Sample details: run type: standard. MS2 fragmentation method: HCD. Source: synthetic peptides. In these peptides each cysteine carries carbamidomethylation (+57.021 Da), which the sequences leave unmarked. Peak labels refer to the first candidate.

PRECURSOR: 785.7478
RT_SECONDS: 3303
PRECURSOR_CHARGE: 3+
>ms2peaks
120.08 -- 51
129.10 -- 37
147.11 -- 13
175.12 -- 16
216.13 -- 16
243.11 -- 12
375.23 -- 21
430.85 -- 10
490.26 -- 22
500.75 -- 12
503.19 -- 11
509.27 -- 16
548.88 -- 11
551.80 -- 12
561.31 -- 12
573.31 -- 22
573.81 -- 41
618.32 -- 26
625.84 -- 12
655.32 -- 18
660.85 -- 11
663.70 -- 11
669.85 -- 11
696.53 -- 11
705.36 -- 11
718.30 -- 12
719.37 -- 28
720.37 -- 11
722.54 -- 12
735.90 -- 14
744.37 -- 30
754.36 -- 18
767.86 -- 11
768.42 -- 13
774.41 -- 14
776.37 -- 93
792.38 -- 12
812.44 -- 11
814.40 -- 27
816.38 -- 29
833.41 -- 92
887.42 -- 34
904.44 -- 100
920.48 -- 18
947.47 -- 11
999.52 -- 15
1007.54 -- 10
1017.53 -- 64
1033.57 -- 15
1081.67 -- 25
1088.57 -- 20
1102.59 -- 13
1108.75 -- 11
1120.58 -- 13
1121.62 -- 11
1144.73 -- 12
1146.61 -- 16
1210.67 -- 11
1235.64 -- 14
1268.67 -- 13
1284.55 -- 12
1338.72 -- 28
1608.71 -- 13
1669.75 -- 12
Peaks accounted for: imm F at 120.08; y_1 at 175.12; SK internal at 216.13; y_3 at 375.23; y_4 at 490.26; y_9-NH3^2+ at 500.75; y_9^2+ at 509.27; b_10-H2O^2+ at 551.80; y_5 at 618.32; b_12-H2O^2+ at 660.85; b_12^2+ at 669.85; PFEAFL internal at 705.36; y_6 at 719.37; y_7-NH3 at 816.38; y_7 at 833.41; y_8-NH3 at 887.42; y_8 at 904.44; b_8 at 920.48; y_9-H2O at 999.52; y_9 at 1017.53; b_9 at 1033.57; y_10 at 1088.57; b_10-H2O at 1102.59; y_11 at 1235.64; b_12 at 1338.72
Possible sequences:
1. LSKPFEAFLSFALANTQDTVR (0.99)
Molecular formula: C108H167N27O32 | Error: -2.3 ppm | Neutral mass: 2354.222 Da | Residues whose order the peaks leave open: L1-F8, T19-V20